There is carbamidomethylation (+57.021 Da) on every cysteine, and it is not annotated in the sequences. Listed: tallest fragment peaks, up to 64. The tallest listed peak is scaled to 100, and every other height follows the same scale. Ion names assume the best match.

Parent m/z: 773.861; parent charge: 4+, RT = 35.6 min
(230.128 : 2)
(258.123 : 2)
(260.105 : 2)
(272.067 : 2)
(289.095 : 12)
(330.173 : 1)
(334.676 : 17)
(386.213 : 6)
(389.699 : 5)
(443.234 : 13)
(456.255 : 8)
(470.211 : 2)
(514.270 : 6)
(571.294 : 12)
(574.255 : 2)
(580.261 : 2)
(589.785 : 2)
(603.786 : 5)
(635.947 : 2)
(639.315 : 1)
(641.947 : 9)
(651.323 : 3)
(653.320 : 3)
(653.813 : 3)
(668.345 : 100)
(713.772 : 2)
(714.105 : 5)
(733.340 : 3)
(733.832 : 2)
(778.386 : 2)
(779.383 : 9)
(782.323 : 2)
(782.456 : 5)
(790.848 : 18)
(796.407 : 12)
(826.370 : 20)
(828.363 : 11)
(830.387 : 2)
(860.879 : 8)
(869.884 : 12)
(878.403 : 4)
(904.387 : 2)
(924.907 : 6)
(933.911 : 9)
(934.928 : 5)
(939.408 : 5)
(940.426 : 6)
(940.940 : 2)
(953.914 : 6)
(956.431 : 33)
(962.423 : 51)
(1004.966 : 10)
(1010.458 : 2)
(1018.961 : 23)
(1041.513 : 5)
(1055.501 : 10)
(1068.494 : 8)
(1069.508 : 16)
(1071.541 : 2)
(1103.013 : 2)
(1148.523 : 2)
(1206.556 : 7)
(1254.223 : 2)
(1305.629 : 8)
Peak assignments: 386.213 y4 | 443.234 y5 | 514.270 y6 | 571.294 y7 | 668.345 y8 | 334.676 y8^2 | 796.407 y9 | 1055.501 y11 | 456.255 b4 | 828.363 b7 | 956.431 b8 | 1069.508 b9 | 1206.556 b10 | 603.786 b10^2 | 1305.629 b11 | 653.320 b11^2 | 733.340 b12^2 | 790.848 b13^2 | 826.370 b14^2 | 869.884 b15^2 | 580.261 b15^3 | 933.911 b16^2 | 962.423 b17^2 | 641.947 b17^3 | 1018.961 b18^2 | 1068.494 b19^2 | 1148.523 b20^2 | 651.323 y8-17 | 779.383 y9-17 | 934.928 y19-17^2 | 939.408 b8-17 | 860.879 b15-18^2 | 924.907 b16-18^2 | 953.914 b17-17^2 | 1010.458 b18-17^2 | 1041.513 a9 | 260.105 internal VC | 289.095 internal CQ
Suggested sequence: RLGEPCDQLHVCDASQGLVCQPGAGPGGR at M+1
Est. probability: 0.90
Molecular formula: C125H203N43O43S3 | Calculated monoisotopic mass: 3090.4182 Da | Intensity explained: 87% | Protein match: CCN family member 5 (CCN5, O76076) | Organism: Homo sapiens | Neutral mass: 3091.415 Da (M+1 peak)

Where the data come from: Organism: Homo sapiens. Conditions of this sample: material: urine; method: MStern blot, Q Exactive, 75 min gradient, DDA. Enzyme used for proteolysis: trypsin. Fragmented using HCD.